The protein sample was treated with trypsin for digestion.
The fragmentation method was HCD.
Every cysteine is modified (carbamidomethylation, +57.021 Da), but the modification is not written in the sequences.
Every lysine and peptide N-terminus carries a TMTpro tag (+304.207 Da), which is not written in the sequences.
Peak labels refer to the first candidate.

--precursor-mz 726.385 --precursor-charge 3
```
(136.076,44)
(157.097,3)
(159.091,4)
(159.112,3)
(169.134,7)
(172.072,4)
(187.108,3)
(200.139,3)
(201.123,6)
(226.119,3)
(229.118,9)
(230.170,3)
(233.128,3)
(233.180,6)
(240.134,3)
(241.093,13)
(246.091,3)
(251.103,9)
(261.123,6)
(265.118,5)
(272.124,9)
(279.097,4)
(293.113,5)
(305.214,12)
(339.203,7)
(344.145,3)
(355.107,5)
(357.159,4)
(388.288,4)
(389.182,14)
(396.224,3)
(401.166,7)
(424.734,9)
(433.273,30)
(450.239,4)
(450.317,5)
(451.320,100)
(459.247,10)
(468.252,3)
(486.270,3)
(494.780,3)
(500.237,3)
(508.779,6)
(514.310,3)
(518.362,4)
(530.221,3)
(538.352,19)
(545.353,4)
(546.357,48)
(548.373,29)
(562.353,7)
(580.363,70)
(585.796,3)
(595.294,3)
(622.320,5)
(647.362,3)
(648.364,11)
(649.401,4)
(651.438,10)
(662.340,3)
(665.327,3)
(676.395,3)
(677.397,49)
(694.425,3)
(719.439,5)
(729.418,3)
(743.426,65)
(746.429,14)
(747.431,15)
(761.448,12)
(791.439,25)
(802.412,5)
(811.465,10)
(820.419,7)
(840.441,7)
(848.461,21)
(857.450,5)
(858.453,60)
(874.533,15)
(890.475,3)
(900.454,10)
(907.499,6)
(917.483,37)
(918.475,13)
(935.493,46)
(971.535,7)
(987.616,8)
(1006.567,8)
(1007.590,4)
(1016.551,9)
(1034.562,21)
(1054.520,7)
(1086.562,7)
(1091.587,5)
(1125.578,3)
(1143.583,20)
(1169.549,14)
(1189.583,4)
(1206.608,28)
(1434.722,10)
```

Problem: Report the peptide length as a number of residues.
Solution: It contains 14 residues.

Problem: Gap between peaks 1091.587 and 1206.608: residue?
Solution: A gap of 115.021 fits aspartate (D), residue mass 115.027.

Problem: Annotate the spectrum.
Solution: 451.32 y1 +K, 580.36 y2 +E, 743.43 y3 +Y, 858.45 y4 +D, 971.54 y5 +L, 486.27 y5^2, 1086.56 y6 +D, 1143.58 y7 +G, 433.27 b1 +Q, 546.36 b2 +L, 677.40 b3 +M, 791.44 b4 +N, 848.46 b5 +G, 935.49 b6 +S, 1034.56 b7 +V, 1091.59 b8 +G, 1206.61 b9 +D, 1434.72 b11 +LD, 562.35 y2-H2O, 840.44 y4-H2O, 1125.58 y7-H2O, 917.48 b6-H2O, 918.48 b6-NH3, 1016.55 b7-H2O, 1189.58 b9-NH3, 518.36 a2, 649.40 a3, 907.50 a6, 1006.57 a7, 157.10 internal VG, 159.11 internal SV-CO, 172.07 internal NG, 187.11 internal SV, 201.12 internal DL-CO, 229.12 internal DL, 246.09 internal MN, 251.10 internal DY-CO, 265.12 internal YE-CO, 272.12 internal VGD, 279.10 internal DY, 293.11 internal YE, 344.15 internal DLD, 401.17 internal GDLD, 136.08 imm. Y, 305.21 tag ion

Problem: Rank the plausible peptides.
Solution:
- QLMNGSVGDLDYEK | 0.99

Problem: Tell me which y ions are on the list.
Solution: y1, y2, y3, y4, y5, y6 and y7.

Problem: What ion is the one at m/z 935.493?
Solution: Assignment for m/z 935.493: b6, i.e. the first 6 residues (QLMNGS), charge 1+.

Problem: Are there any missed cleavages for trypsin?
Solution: No, none.